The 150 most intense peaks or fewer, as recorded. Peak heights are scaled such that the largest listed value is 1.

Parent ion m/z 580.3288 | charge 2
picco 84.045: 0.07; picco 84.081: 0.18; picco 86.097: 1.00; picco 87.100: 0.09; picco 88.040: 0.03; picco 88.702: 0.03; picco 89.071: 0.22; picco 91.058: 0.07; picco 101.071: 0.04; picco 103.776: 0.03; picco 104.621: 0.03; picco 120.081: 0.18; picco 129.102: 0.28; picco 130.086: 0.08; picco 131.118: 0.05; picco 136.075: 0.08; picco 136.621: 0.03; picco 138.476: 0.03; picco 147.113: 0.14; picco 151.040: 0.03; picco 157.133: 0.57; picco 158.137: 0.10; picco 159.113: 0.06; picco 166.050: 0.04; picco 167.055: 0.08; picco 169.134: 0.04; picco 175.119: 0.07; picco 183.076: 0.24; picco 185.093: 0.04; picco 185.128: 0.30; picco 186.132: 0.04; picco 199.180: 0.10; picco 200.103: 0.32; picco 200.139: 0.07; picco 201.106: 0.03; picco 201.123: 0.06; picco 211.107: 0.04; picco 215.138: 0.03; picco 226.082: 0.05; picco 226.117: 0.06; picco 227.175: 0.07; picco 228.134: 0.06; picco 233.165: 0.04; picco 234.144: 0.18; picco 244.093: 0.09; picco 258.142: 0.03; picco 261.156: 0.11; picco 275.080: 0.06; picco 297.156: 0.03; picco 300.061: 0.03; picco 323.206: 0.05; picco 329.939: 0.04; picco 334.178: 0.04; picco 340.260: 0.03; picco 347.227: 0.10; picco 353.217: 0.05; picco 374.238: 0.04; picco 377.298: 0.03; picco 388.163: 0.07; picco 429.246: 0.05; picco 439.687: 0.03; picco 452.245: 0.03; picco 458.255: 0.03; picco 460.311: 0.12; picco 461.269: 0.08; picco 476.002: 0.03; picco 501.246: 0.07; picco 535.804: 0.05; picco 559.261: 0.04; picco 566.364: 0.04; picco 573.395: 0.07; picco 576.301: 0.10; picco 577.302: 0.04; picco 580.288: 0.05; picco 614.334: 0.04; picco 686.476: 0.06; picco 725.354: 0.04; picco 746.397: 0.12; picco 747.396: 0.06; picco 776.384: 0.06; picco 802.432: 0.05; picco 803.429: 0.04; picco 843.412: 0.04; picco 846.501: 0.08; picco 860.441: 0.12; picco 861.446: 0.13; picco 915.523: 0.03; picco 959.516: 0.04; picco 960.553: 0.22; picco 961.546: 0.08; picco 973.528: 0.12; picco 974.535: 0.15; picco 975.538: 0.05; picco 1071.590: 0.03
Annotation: 147.113 y1, 234.144 y2, 347.227 y3, 460.311 y4, 573.395 y5, 686.476 y6, 846.501 y7, 960.553 y8, 200.103 b2, 129.102 y1-H2O, 130.086 y1-NH3, 1071.590 y9-NH3, 535.804 y9-H2O 2+, 183.076 b2-NH3, 340.260 internal-IIL, 388.163 internal-NC[Carbamidomethyl]I, 501.246 internal-NC[Carbamidomethyl]II, 84.045 imm Q-NH3, 84.081 imm K-NH3, 86.097 imm L/I, 101.071 imm Q, 87.100 imm L/I 13C, 201.106 b2 13C, 961.546 y8 13C
Putative peptide: AQNC[Carbamidomethyl]IILLSK
Reliability: 0.99
Modified residues: carbamidomethylation on C4
Elemental formula: C50H90N14O15S
Calculated mass: 1158.6431 Da
Mass error: -0.0 ppm
Matched intensity: 43%
Protein match: Disheveled-associated activator of morphogenesis 2 (DAAM2, Q86T65)
Protein positions: 678-687
Neutral mass: 1158.643 Da
Residues the ladder does not order: A1-Q2

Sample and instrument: Taxon: Homo sapiens. What were the spectra measured on? Q Exactive.